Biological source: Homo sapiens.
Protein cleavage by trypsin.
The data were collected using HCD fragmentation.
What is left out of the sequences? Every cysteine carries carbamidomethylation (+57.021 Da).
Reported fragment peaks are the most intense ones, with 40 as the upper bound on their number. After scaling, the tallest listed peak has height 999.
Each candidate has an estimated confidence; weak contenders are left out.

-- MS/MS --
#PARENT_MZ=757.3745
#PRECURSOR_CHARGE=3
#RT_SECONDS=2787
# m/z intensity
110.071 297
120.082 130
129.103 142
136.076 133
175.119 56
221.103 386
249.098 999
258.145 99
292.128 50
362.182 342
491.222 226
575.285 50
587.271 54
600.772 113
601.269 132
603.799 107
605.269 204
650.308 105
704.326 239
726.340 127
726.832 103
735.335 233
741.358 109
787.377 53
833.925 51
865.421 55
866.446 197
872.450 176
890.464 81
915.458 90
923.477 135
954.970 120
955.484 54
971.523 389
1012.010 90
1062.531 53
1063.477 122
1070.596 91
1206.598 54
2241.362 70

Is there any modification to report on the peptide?
Yes, specifically cyclisation to pyroglutamate on the N-terminus.

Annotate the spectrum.
872.450 (y7) | 971.523 (y8 +V) | 1070.596 (y9 +V) | 890.464 (y15^2) | 954.970 (y16^2 +E) | 249.098 (b2 +[Gln->pyro-Glu]-QH) | 362.182 (b3 +L) | 491.222 (b4 +E) | 605.269 (b5 +N) | 704.326 (b6 +V) | 1063.477 (b9 +TEE) | 600.772 (b10^2 +H) | 650.308 (b11^2 +V) | 129.103 (y1-H2O) | 258.145 (y2-NH3) | 787.377 (b7-H2O) | 741.358 (b13-H2O^2) | 865.421 (b15-H2O^2) | 221.103 (a2) | 110.071 (H immonium) | 120.082 (F immonium) | 601.269 (b10^2 13C)

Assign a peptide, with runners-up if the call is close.
[Gln->pyro-Glu]-QHLENVTEEHVVTFTFTQK
Estimated confidence: secure, 99%
Close rivals: -

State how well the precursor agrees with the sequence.
Using the theoretical m/z of 757.3744, one obtains an error of +0.1 ppm.